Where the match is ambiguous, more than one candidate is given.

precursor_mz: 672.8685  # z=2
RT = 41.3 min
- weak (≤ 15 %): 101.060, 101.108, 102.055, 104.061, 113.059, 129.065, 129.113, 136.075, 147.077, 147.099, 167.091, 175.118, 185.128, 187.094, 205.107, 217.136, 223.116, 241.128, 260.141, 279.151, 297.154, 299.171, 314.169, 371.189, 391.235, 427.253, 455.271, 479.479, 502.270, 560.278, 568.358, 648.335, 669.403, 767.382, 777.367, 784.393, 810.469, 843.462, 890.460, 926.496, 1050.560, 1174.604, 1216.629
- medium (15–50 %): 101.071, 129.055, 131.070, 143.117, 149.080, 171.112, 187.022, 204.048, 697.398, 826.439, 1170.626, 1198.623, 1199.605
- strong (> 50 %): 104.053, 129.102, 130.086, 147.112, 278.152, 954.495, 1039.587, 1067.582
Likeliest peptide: AVQRLEEQLMK, 99%
PTMs: none; Explained intensity: 74%; Backbone bonds with an ion: 9 of 10; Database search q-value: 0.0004; Source protein: DNA topoisomerase 1 (TOP1, P11387); Location: 690-700; Species: Homo sapiens; Neutral mass: 1343.722 Da
Assigned peaks: y1 at 147.112; b8 at 954.495; y1-H2O at 129.102; b9 at 1067.582; y1-NH3 at 130.086; y2 at 278.152; a9 at 1039.587; M immonium at 104.053; b7 at 826.439; b10 at 1198.623; a2 at 143.117; Q immonium at 101.071; a10 at 1170.626; b6 at 697.398; b2 at 171.112; y3 at 391.235; y2-H2O at 260.141; b4 at 455.271; b5 at 568.358; a8 at 926.496; y5 at 648.335; E immonium at 102.055; R immonium at 129.113; a6 at 669.403; y4-NH3 at 502.270; int(EQL) at 371.189; b3 at 299.171; K immonium at 101.108; b9-NH3 at 1050.560; y7 at 890.460

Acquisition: Derived from Homo sapiens. Sample conditions: material: cultured cells incubated with human plasma; treatment: human plasma and biotin (TurboID proximity labeling); extract: streptavidin pull-down of biotinylated proteins. Enzyme: trypsin. Which instrument and fragmentation? Q Exactive and HCD.